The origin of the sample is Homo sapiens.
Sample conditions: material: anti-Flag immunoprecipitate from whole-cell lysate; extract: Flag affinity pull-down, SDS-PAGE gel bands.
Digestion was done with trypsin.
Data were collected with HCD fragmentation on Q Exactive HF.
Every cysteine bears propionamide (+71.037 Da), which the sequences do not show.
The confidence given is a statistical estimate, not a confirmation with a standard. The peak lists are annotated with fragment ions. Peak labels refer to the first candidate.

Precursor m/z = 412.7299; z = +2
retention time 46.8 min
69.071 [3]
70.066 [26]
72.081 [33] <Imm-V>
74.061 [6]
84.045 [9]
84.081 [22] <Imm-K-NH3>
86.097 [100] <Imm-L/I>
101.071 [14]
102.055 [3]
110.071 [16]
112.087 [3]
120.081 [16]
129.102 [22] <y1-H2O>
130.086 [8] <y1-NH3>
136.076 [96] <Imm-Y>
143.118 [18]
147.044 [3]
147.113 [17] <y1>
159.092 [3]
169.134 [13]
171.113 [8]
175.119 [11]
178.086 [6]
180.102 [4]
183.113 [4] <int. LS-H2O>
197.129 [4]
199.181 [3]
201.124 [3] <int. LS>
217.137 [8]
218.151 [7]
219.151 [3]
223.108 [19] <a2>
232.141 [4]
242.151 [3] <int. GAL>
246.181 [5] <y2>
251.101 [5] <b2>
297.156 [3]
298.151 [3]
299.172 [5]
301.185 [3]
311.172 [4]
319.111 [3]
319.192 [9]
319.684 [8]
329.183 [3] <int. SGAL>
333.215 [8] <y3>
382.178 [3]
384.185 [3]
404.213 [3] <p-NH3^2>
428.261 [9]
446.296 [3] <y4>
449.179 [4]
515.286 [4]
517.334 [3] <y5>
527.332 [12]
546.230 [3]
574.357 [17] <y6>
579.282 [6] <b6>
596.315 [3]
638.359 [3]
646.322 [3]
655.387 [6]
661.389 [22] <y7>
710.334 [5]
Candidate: YSGALSVK (99%)
Modified residues: none
Formula: C37H61N9O12
Precursor error: +1.5 ppm
Matched intensity: 59%
Bonds covered: 7 of 7
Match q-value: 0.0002
Species: Homo sapiens
Observed mass: 823.445 Da
Order not shown by the fragments: none